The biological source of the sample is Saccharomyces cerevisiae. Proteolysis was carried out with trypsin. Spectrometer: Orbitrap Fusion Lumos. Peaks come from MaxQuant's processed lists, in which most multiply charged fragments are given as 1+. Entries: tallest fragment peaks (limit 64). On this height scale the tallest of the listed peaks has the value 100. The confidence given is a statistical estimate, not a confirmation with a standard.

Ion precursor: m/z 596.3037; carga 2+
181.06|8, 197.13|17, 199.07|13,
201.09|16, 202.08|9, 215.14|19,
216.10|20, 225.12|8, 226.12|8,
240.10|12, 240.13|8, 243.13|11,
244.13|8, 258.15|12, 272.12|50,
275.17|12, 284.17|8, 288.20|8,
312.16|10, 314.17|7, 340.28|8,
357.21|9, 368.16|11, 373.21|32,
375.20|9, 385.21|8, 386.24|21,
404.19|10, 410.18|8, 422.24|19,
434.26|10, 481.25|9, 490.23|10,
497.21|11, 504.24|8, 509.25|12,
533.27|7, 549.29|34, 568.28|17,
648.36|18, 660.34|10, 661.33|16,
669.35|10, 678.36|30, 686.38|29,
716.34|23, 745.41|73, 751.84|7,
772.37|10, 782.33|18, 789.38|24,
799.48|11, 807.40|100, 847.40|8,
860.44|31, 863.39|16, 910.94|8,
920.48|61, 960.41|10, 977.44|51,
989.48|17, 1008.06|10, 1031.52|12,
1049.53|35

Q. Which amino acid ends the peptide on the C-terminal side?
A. K, lysine.

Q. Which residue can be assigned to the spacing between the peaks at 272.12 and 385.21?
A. The gap amounts to 113.09; the matching residue is leucine or isoleucine (L/I) at residue mass 113.08.

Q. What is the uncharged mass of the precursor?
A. 1190.593 Da, the result of (m/z minus 1.00728) times 2.

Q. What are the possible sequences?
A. AAEIEQQFQK (99%)

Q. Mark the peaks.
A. a3 244.13; y2-17 258.15; b3 272.12; y2 275.17; internal AEI 314.17; a4 357.21; b4 385.21; internal QQF 404.19; y3 422.24; y4-17 533.27; y5-17 661.33; y5 678.36; y6 807.40; y7 920.48; y8-18 1031.52; y8 1049.53